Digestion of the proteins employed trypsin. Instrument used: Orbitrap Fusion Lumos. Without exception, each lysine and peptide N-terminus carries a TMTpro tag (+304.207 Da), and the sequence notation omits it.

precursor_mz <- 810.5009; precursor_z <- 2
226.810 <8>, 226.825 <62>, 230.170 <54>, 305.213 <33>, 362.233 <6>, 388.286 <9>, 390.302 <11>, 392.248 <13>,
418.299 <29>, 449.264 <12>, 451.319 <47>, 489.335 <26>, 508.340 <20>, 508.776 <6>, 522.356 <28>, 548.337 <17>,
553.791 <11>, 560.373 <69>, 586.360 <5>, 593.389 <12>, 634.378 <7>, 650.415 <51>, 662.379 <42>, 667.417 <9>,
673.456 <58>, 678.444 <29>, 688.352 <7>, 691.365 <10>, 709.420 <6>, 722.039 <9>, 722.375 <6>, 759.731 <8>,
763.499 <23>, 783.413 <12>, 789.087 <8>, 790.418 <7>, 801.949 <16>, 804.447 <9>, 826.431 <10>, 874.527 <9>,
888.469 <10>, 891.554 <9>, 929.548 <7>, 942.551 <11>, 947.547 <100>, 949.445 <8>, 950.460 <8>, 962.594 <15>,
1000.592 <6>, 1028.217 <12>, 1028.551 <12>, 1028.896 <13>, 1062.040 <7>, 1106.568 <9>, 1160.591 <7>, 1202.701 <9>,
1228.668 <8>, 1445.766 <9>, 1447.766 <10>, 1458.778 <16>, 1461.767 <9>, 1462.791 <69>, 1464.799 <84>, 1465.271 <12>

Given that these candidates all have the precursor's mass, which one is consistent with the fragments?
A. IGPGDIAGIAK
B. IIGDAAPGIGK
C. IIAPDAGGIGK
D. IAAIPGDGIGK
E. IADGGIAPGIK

The answer is D. How many b and y ions match? 5 for A, 6 for B, 6 for C, 10 for D and 4 for E.

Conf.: 0.99
Fragment assignments: 451.319 (y(1)), 508.340 (y(2)), 678.444 (y(4)), 947.547 (y(7)), 1202.701 (y(10)), 418.299 (b(1)), 489.335 (b(2)), 560.373 (b(3)), 673.456 (b(4)), 942.551 (b(7)), 390.302 (a(1)), 305.213 (cleaved tag)